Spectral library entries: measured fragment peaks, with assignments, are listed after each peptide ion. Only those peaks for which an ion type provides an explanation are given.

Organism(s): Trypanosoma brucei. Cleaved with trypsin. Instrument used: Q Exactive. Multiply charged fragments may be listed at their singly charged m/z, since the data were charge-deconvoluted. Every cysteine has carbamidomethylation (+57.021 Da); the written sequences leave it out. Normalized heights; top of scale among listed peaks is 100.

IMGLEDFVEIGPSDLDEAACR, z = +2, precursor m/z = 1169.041
120.081 / 6 immonium F, 175.119 / 5 y1, 217.137 / 7 a2, 243.134 / 3 int(LE), 302.154 / 10 b3
335.149 / 3 y2, 415.183 / 3 int(GLED), 477.227 / 7 y4, 606.266 / 14 y5, 659.306 / 3 b6
834.377 / 14 y7, 905.440 / 3 b8, 1034.489 / 4 b9, 1133.488 / 33 y10, 1190.513 / 100 y11
1303.591 / 31 y12, 1432.642 / 18 y13, 1531.688 / 7 y14
Reliability: confident

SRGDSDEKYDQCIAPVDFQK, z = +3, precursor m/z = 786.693
101.072 / 6 immonium Q, 120.081 / 17 immonium F, 129.103 / 27 y1-H2O, 130.087 / 9 y1-NH3, 136.076 / 15 immonium Y
147.113 / 14 y1, 258.145 / 10 y2-NH3, 275.171 / 6 y2, 312.156 / 12 int(PVD), 416.190 / 6 b4
422.242 / 11 y3, 537.271 / 7 y4, 618.250 / 22 b6, 733.391 / 37 y6, 747.291 / 26 b7
804.430 / 28 y7, 875.384 / 10 b8, 917.508 / 9 y8, 1020.434 / 7 b9-H2O, 1038.451 / 12 b9
1077.535 / 10 y9, 1153.478 / 28 b10, 1281.531 / 5 b11, 1554.649 / 5 b13, 1625.682 / 22 b14
1936.835 / 20 b17, 2358.069 / 100 precursor
Reliability: confident

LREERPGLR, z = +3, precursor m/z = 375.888
102.056 / 2 immonium E, 112.087 / 3 immonium R-NH3, 175.119 / 8 y1, 221.643 / 3 y4++, 253.166 / 3 b2-NH3
345.225 / 3 y3, 371.242 / 2 a3, 399.235 / 3 b3, 442.278 / 12 y4, 528.279 / 2 b4
598.379 / 3 y5, 656.381 / 2 a5, 667.354 / 2 b5-NH3, 684.380 / 7 b5, 727.421 / 11 y6
838.453 / 4 b7, 856.467 / 7 y7, 995.538 / 7 y8-NH3, 1125.651 / 100 precursor
Reliability: confident